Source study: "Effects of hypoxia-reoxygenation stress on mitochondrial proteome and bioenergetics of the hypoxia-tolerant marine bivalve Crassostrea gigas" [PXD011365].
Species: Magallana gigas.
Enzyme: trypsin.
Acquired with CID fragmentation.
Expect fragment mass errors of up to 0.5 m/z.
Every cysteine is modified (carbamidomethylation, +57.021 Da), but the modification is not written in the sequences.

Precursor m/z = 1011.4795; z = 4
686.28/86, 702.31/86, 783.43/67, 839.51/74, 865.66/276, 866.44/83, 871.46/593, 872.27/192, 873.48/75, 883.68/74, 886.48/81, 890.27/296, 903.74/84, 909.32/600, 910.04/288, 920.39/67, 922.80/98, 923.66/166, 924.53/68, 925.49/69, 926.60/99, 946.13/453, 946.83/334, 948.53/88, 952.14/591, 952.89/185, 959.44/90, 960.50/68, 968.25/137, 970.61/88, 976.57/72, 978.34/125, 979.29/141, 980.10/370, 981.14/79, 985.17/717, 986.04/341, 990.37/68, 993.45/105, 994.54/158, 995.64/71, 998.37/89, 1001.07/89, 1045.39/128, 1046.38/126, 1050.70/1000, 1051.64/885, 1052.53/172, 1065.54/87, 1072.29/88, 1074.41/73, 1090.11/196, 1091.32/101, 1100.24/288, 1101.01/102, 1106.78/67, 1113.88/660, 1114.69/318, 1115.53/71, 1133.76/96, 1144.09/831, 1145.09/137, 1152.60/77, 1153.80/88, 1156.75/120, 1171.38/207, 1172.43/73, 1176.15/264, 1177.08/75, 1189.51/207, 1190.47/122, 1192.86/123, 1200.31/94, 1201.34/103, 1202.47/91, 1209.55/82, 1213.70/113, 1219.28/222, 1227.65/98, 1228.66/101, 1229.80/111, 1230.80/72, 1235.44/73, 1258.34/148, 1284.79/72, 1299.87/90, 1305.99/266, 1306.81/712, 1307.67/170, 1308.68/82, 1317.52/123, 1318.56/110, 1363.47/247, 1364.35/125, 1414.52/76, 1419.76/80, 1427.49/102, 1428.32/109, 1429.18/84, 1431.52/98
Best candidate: GDSEEGEWSLVQNPDISVAAIDN[+0.9840]GLAFPYKHPDEWR
Confidence: medium, 65%
Other contenders: GDSEEGEWSLVQNPDISVAAIDNGLAFPYKHPDEWR via the M+1 peak (very low, 5%)
Deamidation and a 13C precursor both add about 1 Da.
Observed mass: 4041.889 Da
Peak assignments for the first candidate: 702.31 (y5), 871.46 (y23 3+), 890.27 (b8), 952.14 (y25 3+), 980.10 (y16 2+), 985.17 (y26 3+), 1050.70 (y18 2+), 1113.88 (y29 3+), 1144.09 (y20 2+), 1189.51 (b11), 1190.47 (b11 13C), 1209.55 (y9-H2O), 1227.65 (y9), 1258.34 (y22 2+), 1299.87 (b25 2+), 1306.81 (y23 2+), 1317.52 (b12), 1318.56 (b12 13C), 1414.52 (b13-NH3), 1431.52 (b13)